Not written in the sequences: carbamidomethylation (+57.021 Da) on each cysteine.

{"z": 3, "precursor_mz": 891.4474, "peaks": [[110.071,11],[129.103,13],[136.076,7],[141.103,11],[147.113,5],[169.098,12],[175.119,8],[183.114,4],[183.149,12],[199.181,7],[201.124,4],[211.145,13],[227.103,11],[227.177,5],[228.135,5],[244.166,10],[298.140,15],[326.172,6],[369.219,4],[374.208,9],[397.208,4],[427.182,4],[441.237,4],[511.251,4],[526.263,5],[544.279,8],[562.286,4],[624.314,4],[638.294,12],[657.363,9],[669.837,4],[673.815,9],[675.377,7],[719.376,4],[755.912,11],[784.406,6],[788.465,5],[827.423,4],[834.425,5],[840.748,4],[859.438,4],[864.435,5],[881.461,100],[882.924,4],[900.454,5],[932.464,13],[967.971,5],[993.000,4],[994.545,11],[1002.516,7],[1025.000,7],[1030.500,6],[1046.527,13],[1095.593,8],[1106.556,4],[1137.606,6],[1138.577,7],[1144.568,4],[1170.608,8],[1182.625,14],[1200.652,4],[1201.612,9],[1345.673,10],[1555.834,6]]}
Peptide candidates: {"APEVNLNAPDVDVHGPDWNLKM(ox)PK": "99%"}
PTMs: oxidation on M22 | Bonds covered: 12 of 23 | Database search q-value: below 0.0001 | Protein match: Neuroblast differentiation-associated protein AHNAK (AHNAK, Q09666) | Position in protein: 3453-3476 | Observed mass: 2671.320 Da
Peak identities:
298.14: b3
129.10: y1-H2O
932.46: y16++
169.10: b2
110.07: immonium H
141.10: a2
244.17: y2
1201.61: y10
1138.58: y20++
1025.00: y18++
1030.50: y8-NH3
326.17: internal PEV
1137.61: y10-CH4SO
900.45: y16-CH4SO++
147.11: y1
967.97: y17++
511.25: b5
397.21: b4
427.18: internal PDVD
719.38: y12++
669.84: y11++
1106.56: y20-CH4SO++
993.00: y18-CH4SO++

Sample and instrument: Sampled organism(s): Homo sapiens. Recorded for this sample: material: integrin adhesion complexes from keratinocytes; time: 72 h culture; extract: DTBP-crosslinked integrin adhesion complex isolation, in-gel trypsin digestion. Proteins were cut into peptides with trypsin. The spectra were recorded on Q Exactive HF.